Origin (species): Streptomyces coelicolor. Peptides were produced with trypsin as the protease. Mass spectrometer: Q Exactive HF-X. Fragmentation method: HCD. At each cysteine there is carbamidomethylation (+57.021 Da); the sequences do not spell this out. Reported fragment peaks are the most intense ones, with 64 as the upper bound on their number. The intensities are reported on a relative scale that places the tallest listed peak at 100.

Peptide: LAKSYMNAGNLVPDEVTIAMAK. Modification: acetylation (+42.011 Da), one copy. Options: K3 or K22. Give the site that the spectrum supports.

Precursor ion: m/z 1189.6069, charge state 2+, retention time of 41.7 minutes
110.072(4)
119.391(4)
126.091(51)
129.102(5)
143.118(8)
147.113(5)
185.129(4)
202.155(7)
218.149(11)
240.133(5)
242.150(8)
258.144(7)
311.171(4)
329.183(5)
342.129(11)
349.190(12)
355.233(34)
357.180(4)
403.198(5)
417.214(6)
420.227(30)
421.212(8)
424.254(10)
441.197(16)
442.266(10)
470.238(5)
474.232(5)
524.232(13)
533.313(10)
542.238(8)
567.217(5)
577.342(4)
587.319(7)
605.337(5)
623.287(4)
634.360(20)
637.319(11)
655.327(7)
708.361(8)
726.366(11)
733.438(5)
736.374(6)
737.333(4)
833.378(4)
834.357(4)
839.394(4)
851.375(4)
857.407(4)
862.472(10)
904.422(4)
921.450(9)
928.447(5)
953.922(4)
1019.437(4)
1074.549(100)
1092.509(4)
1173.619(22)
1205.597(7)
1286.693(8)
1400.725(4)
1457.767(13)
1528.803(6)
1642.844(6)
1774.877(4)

The residue carrying it is K3: LAK(ac)SYMNAGNLVPDEVTIAMAK. When tested against b3 at 355.233, y4 at 420.227 and y10 at 1074.549, the placement at K3 holds and the placement at K22 does not.

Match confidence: very strong
Marked peaks:
126.091: immonium K(ac)-NH3
129.102: y1-H2O
143.118: immonium K(ac)
147.113: y1
185.129: b2
218.149: y2
240.133: internal K(ac)S-H2O
242.150: internal AK(ac)
258.144: internal K(ac)S
311.171: internal AK(ac)S-H2O
329.183: internal AK(ac)S
342.129: internal PDE
349.190: y3
355.233: b3
403.198: y4-NH3
417.214: internal TIAM
420.227: y4
421.212: internal K(ac)SY
424.254: b4-H2O
441.197: internal VPDE
442.266: b4
533.313: y5
587.319: y11^2+
634.360: y6
655.327: internal PDEVTI
736.374: b6
833.378: b7-NH3
862.472: y8
904.422: b8-NH3
921.450: b8
1074.549: y10
1092.509: b10
1173.619: y11
1205.597: b11
1286.693: y12
1457.767: y14
1528.803: y15
1642.844: y16